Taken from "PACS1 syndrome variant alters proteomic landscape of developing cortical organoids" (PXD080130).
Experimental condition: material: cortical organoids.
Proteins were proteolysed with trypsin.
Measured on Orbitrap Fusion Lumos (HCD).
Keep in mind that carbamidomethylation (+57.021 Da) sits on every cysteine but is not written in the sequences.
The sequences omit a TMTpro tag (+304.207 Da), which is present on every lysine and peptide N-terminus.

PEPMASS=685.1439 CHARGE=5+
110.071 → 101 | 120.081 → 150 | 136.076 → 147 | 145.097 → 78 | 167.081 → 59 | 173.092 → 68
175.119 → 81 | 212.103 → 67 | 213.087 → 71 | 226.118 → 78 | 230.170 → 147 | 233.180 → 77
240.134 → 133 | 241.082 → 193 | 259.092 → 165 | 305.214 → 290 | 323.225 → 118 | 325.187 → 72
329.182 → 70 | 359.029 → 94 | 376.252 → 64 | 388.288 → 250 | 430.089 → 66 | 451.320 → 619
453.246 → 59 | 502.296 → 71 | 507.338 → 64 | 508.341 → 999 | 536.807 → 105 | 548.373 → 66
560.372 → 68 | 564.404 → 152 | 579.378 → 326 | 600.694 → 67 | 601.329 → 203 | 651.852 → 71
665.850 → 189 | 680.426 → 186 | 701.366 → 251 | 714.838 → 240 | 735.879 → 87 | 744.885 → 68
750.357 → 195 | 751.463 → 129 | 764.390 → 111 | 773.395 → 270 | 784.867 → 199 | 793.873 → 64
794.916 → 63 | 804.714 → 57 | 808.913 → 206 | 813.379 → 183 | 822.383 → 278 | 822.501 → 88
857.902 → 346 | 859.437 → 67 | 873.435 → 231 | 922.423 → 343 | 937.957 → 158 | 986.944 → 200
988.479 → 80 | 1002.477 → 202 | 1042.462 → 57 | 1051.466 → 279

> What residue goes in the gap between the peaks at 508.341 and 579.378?
The gap is 71.037, which matches alanine (A), residue mass 71.037.

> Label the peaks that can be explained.
145.10 [int AT-CO]; 173.09 [int AT]; 241.08 [int EE-H2O]; 259.09 [int EE]; 305.21 [whole tag]; 329.18 [int GTVA]; 376.25 [b1+]; 451.32 [y1+]; 502.30 [b7++]; 508.34 [y2+]; 536.81 [b8-H3PO4++]; 548.37 [a3+]; 579.38 [y3+]; 601.33 [b9-H3PO4++]; 665.85 [b10-H3PO4++]; 680.43 [y4+]; 701.37 [b11-H3PO4++]; 714.84 [b10++]; 744.89 [b12-H3PO4++]; 750.36 [b11++]; 751.46 [y5+]; 773.40 [b13-H3PO4++]; 784.87 [b12-H2O++]; 793.87 [b12++]; 808.91 [b14-H3PO4++]; 813.38 [b13-H2O++]; 822.38 [b13++]; 822.50 [y6+]; 857.90 [b14++]; 873.44 [b15-H3PO4++]; 922.42 [b15++]; 937.96 [b16-H3PO4++]; 986.94 [b16++]; 1002.48 [b17-H3PO4++]; 1042.46 [b17-H2O++]; 1051.47 [b17++]

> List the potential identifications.
AISVRGDS(ph)EEASGAEEEVGTVAAAATAGK 0.90 or AIS(ph)VRGDSEEASGAEEEVGTVAAAATAGK 0.10

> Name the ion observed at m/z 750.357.
At m/z 750.357: b11++, corresponding to the first 11 residues (AISVRGDSEEA), charge 2+.

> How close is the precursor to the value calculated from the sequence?
Calculation gives m/z 685.1454, hence an error of -2.2 ppm.